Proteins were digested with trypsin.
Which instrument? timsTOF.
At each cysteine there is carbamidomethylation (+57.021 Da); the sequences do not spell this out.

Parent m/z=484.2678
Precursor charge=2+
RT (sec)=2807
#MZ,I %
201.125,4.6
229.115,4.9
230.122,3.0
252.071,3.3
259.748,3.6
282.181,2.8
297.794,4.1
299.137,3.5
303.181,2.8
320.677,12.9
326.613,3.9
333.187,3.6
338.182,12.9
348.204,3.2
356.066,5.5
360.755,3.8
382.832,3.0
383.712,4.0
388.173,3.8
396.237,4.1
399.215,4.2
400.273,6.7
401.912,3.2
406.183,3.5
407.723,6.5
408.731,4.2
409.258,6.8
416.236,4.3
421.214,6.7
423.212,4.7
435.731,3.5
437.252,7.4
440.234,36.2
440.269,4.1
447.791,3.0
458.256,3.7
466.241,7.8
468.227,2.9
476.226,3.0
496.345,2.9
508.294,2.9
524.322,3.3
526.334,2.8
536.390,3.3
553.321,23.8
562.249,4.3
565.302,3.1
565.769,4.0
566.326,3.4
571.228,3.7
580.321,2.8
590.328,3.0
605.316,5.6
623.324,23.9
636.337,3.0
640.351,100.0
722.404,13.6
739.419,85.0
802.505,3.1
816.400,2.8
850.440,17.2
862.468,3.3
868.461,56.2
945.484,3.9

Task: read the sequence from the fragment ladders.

The precursor appears at m/z 484.2678 with charge 2+; its neutral mass is 966.521 Da.

y ladder (C-terminus first), start = water + proton (19.018):
y2 303.181: +284.163 = a gap, perhaps Q + R
y3 440.234: +137.053 = H
y4 553.321: +113.087 = L/I
y5 640.351: +87.030 = S
y6 739.419: +99.068 = V
y7 868.461: +129.042 = E
Last y ion to MH+: 99.07 = V

Together the steps give VEVSLH[284.163 Da], with each open stretch written as its mass. I and L are not distinguished.

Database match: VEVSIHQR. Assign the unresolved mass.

284.163 = QR (calculated 284.160)
Calculated mass 966.525 Da; observed 966.521 Da.

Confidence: almost certain
Peaks accounted for: 201.125 [a2]; 229.115 [b2]; 303.181 [y2]; 320.677 [y5++]; 333.187 [b6++]; 338.182 [int SIH]; 423.212 [y3-NH3]; 437.252 [int VSIH]; 440.234 [y3]; 466.241 [int SIHQ]; 553.321 [y4]; 623.324 [y5-NH3]; 640.351 [y5]; 722.404 [y6-NH3]; 739.419 [y6]; 850.440 [y7-H2O]; 868.461 [y7]